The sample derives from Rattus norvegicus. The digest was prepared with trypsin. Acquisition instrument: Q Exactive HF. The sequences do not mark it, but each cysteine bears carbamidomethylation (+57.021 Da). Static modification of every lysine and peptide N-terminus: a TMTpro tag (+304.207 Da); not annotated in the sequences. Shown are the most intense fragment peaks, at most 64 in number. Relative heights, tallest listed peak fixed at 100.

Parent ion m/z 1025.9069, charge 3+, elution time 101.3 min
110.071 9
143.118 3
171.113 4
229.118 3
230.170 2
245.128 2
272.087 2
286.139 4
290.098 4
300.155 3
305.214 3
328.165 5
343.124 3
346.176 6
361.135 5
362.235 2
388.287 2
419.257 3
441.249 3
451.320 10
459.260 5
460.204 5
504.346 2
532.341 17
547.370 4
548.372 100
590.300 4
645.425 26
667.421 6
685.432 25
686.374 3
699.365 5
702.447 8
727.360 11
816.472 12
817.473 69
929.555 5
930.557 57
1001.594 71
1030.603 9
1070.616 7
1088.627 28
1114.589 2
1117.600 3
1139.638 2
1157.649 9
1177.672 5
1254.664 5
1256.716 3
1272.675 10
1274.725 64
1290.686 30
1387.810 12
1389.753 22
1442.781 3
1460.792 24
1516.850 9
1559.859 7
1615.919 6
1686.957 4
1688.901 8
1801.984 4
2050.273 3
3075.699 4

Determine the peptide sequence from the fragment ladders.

Since the precursor at m/z 1025.9069 has charge 3+, its neutral mass is 3074.699 Da.

y series, read from the C-terminus, beginning at water plus a proton (19.018):
y1 451.320: +432.302 = K(+304.21)
y2 548.372: +97.052 = P
y3 685.432: +137.060 = H
y4 816.472: +131.040 = M
y5 929.555: +113.083 = L/I
y6 1030.603: +101.048 = T
y7 1177.672: +147.069 = F
y8 1274.725: +97.053 = P
y9 1387.810: +113.085 = L/I
y10 1516.850: +129.040 = E
y11 1615.919: +99.069 = V
y12 1686.957: +71.038 = A
What is left from the last y ion to MH+: 1388.75 = a gap, left open

b series read N-terminus first; origin at a proton (1.007):
b1 362.235: +361.228 = G with the terminal +304.21
b2 419.257: +57.022 = G
b3 532.341: +113.084 = L/I
b4 645.425: +113.084 = L/I
b5 702.447: +57.022 = G
b6 817.473: +115.026 = D
b7 930.557: +113.084 = L/I
b8 1001.594: +71.037 = A
b9 1088.627: +87.033 = S
b11 1290.686: +202.059 = maybe A + M, or D + S; order not shown
b12 1389.753: +99.067 = V
b13 1460.792: +71.039 = A
b14 1559.859: +99.067 = V
b15 1688.901: +129.042 = E
b16 1801.984: +113.083 = L/I

Putting the steps together: GGLLGDLAS[gap 202.059]VAVELPFTLMHPK. This is not a full sequence. Each L may be isoleucine.

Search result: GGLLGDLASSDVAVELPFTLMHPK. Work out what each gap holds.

SD weighs 202.059, for the gap of 202.059.
Whole peptide: calculated 3074.697 Da, measured 3074.699.

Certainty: very strong
Identified fragments:
m/z 110.071: immonium H
m/z 143.118: internal-GL-CO
m/z 171.113: internal-GL
m/z 229.118: internal-DL
m/z 245.128: internal-PF
m/z 272.087: internal-SSD-H2O
m/z 286.139: internal-LGD
m/z 290.098: internal-SSD
m/z 300.155: internal-DLA
m/z 305.214: tag ion
m/z 328.165: internal-PFT-H2O
m/z 346.176: internal-PFT
m/z 361.135: internal-ASSD
m/z 362.235: b1+
m/z 419.257: b2+
m/z 451.320: y1+
m/z 459.260: internal-LPFT
m/z 504.346: a3+
m/z 532.341: b3+
m/z 548.372: y2+
m/z 590.300: internal-PFTLM
m/z 645.425: b4+
m/z 667.421: y3-H2O+
m/z 685.432: y3+
m/z 702.447: b5+
m/z 727.360: internal-PFTLMH
m/z 816.472: y4+
m/z 817.473: b6+
m/z 929.555: y5+
m/z 930.557: b7+
m/z 1001.594: b8+
m/z 1030.603: y6+
m/z 1070.616: b9-H2O+
m/z 1088.627: b9+
m/z 1157.649: b10-H2O+
m/z 1177.672: y7+
m/z 1256.716: y8-H2O+
m/z 1274.725: y8+
m/z 1290.686: b11+
m/z 1387.810: y9+
m/z 1389.753: b12+
m/z 1442.781: b13-H2O+
m/z 1460.792: b13+
m/z 1516.850: y10+
m/z 1559.859: b14+
m/z 1615.919: y11+
m/z 1686.957: y12+
m/z 1688.901: b15+
m/z 1801.984: b16+
m/z 3075.699: p+